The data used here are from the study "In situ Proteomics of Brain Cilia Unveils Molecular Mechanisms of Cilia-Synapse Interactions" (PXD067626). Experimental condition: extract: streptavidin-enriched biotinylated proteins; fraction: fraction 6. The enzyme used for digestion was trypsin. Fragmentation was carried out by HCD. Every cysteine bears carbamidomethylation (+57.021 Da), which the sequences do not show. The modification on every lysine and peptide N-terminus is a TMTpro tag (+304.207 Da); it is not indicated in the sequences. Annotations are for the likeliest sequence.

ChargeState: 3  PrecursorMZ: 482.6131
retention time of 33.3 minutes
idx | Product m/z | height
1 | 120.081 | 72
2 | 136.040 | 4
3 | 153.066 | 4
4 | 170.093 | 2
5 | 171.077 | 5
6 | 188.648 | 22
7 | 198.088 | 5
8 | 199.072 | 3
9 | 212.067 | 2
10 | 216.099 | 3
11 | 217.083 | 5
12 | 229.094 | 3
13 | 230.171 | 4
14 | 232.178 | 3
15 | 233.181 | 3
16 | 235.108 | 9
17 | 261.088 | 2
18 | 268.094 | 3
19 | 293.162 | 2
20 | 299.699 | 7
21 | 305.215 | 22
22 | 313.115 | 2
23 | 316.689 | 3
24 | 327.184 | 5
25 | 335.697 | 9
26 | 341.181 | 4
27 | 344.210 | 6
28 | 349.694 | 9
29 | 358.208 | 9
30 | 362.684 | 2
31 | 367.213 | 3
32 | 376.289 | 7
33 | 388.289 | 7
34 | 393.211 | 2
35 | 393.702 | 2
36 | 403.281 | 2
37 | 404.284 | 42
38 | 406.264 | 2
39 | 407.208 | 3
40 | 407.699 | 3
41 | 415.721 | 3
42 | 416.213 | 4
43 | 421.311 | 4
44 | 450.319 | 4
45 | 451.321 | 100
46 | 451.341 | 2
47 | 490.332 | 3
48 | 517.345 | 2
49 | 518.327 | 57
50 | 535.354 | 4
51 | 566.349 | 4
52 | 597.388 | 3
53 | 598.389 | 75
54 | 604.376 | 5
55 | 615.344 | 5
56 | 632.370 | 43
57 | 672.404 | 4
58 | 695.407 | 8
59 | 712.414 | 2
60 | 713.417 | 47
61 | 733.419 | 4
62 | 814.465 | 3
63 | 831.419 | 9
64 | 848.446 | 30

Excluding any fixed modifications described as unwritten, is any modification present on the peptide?
No, none.

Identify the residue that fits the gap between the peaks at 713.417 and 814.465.
It works out to 101.048, which fits threonine (T) (residue mass 101.048).

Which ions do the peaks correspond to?
y(1) 451.32, y(2) 598.39, y(2)^2 299.70, y(3) 713.42, y(4) 814.47, b(1) 404.28, b(2) 518.33, b(3) 632.37, b(4) 733.42, b(5) 848.45, y(3)-H2O 695.41, b(3)-NH3 615.34, b(5)-NH3 831.42, a(1) 376.29, a(2) 490.33, a(3) 604.38, internal-NT-H2O 198.09, internal-TD-H2O 199.07, internal-NT 216.10, internal-TD 217.08, internal-NN 229.09, imm F 120.08, tag ion 305.22

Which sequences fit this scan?
VNNTDFK
Assignment confidence: 0.99

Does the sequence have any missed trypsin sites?
None were missed.

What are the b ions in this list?
b1, b2, b3, b4 and b5.